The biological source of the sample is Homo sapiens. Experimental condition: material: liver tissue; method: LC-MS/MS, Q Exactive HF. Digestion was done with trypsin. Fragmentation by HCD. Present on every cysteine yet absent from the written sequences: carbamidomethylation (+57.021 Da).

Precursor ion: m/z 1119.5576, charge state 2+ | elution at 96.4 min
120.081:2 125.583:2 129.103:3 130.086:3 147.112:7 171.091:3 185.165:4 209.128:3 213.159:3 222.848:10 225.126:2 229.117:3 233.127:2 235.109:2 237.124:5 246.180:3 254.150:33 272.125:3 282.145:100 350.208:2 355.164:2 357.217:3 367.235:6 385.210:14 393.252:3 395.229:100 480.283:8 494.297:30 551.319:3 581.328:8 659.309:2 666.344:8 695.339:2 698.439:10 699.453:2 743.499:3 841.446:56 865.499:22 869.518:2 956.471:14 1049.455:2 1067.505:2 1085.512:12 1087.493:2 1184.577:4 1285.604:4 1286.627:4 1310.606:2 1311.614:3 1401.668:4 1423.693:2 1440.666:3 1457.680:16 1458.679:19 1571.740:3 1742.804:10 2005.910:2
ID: [+42.0106]-QILVGDIGDTVEDPYTSFVK
ID confidence: 0.90
Modifications: acetylation on the N-terminus; Monoisotopic mass: 2237.1103 Da; Precursor error: -4.3 ppm; Share of listed intensity explained: 33%; Observed mass: 2237.101 Da; Residues the ladder does not order: Q1-V4, G5-I7, G8-T10, P14-Y15
Peak annotations: 841.446: y7; 1458.679: y13 M+1; 1457.680: y13; 956.471: y8; 385.210: LVGD internal; 1085.512: y9; 1742.804: y16; 480.283: y4; 581.328: y5; 147.112: y1; 1184.577: y10; 129.103: y1-18; 130.086: y1-17; 272.125: VGD internal; 393.252: y3; 1440.666: y13-17; 246.180: y2; 695.339: PYTSFV internal; 120.081: F immonium; 1067.505: y9-18